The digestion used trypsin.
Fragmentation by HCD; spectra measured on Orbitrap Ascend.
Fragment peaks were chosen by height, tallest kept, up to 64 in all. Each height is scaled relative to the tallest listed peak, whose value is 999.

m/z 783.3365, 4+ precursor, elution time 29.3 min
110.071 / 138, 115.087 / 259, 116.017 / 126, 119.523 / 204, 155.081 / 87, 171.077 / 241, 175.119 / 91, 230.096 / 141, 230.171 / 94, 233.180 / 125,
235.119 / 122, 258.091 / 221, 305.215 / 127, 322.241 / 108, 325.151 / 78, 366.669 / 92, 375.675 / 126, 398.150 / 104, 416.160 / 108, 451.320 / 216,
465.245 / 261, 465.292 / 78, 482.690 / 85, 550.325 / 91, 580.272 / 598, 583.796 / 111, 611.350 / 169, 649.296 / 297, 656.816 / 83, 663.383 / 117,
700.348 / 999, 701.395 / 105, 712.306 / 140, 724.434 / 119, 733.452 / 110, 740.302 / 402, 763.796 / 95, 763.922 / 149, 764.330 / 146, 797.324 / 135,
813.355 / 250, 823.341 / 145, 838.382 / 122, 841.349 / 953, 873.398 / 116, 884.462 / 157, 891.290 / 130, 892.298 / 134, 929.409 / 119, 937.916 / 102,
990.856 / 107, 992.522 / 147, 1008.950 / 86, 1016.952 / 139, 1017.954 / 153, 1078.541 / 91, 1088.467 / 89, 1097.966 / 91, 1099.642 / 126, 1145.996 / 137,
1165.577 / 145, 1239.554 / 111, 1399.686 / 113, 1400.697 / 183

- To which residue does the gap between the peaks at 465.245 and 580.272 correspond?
  The peaks are 115.027 apart, matching aspartate (D) with residue mass 115.027.

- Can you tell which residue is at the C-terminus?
  Lysine, i.e. K.

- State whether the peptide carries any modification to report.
  Yes. The peptide carries the following: a TMTpro tag on the N-terminus, carbamidomethylation on C1, carbamidomethylation on C3, carbamidomethylation on C6, carbamidomethylation on C11, carbamidomethylation on C18, carbamidomethylation on C20 and a TMTpro tag on K21.

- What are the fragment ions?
  451.32 y1+ +K[+304.2071], 611.35 y2+ +C[+57.0215], 724.43 y3+ +L, 884.46 y4+ +C[+57.0215], 1078.54 y6+ +GH, 1165.58 y7+ +S, 1399.69 y9+ +PH, 700.35 y9++, 873.40 y12++ +AC[+57.0215]D, 937.92 y13++ +E, 1016.95 y15++ +GT, 465.25 b1+ +[+304.2071]-C[+57.0215], 580.27 b2+ +D, 740.30 b3+ +C[+57.0215], 841.35 b4+ +T, 929.41 y13-NH3++, 823.34 b4-H2O+, 712.31 a3+, 813.36 a4+, 230.10 int. PC[+57.0215]-CO, 235.12 int. PH, 258.09 int. PC[+57.0215], 416.16 int. TPC[+57.0215]G, 110.07 immonium H, 305.22 whole tag, 1400.70 y9+ isotope

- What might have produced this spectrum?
  [+304.2071]-C[+57.0215]DC[+57.0215]TPC[+57.0215]GTEAC[+57.0215]DPHSGHC[+57.0215]LC[+57.0215]K[+304.2071]
Confidence: 0.99

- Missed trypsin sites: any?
  Missed cleavages: none.